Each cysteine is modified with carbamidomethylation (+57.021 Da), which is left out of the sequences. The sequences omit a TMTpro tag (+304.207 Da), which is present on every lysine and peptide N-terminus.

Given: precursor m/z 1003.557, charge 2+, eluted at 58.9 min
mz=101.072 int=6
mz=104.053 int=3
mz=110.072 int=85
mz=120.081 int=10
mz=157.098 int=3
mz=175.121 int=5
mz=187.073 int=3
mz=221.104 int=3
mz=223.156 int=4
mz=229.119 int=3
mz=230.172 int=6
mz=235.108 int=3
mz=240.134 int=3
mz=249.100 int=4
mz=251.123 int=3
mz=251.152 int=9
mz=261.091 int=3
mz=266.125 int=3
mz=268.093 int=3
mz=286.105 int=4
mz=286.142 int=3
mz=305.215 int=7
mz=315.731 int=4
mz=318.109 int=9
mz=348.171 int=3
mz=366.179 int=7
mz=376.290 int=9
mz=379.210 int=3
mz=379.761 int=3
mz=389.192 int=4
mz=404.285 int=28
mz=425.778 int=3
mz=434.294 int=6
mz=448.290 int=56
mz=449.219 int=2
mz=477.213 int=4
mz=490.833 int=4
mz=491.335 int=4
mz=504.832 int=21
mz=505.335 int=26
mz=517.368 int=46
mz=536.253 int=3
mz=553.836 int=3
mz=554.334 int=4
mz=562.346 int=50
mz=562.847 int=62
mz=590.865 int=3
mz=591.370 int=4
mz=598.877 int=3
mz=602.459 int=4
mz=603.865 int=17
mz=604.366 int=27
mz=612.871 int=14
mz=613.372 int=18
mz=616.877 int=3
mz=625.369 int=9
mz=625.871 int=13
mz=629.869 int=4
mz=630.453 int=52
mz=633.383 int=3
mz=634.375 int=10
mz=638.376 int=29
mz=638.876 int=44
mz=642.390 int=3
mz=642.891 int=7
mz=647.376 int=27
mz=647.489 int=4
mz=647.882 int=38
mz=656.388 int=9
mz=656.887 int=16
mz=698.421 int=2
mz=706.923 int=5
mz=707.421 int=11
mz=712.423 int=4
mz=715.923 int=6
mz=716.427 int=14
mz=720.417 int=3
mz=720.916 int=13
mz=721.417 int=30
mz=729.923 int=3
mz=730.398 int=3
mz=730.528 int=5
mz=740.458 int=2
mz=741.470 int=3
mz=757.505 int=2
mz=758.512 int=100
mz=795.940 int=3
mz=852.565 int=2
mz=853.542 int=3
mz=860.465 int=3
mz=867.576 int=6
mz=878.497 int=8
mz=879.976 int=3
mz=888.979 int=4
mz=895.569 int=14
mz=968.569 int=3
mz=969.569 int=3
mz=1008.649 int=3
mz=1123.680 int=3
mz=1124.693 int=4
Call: VLIQHLDTSFMEGVL
Reliability: confident
Elemental formula: C85[13C]7H149N19[15N]2O26S
Calculated mass: 2005.0879 Da
Share of listed intensity explained: 60%
Taxon: Mus musculus
Precursor neutral mass: 2005.099 Da
Order not shown by the fragments: M11-L15
Annotated peaks: 101.072 -> imm(Q), 104.053 -> imm(M), 110.072 -> imm(H), 120.081 -> imm(F), 157.098 -> internal GV, 187.073 -> internal EG, 223.156 -> internal HL-CO, 229.119 -> internal LD, 235.108 -> internal SF, 251.152 -> internal HL, 261.091 -> internal ME, 266.125 -> internal QH, 286.142 -> internal EGV, 305.215 -> intact tag, 366.179 -> internal HLD, 376.290 -> a1, 379.210 -> internal IQH, 404.285 -> b1, 517.368 -> b2, 553.836 -> b7-NH3 2+, 554.334 -> b7-NH3 2+ M+1, 562.346 -> b7 2+, 562.847 -> b7 2+ M+1, 602.459 -> a3, 603.865 -> b8-H2O 2+, 612.871 -> b8 2+, 613.372 -> b8 2+ M+1, 630.453 -> b3, 647.376 -> b9-H2O 2+, 647.882 -> b9-NH3 2+, 656.388 -> b9 2+, 720.916 -> b10-H2O 2+, 721.417 -> b10-NH3 2+, 729.923 -> b10 2+, 758.512 -> b4, 867.576 -> a5, 895.569 -> b5, 1008.649 -> b6, 1123.680 -> b7

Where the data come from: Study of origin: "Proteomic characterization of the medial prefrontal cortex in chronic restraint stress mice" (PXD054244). Organism of origin: Mus musculus. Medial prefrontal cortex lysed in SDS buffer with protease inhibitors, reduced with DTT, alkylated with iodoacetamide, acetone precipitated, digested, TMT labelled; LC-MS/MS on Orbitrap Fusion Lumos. Recorded for this sample: material: medial prefrontal cortex. The protein sample was treated with trypsin for digestion. MS instrument: Orbitrap Fusion Lumos.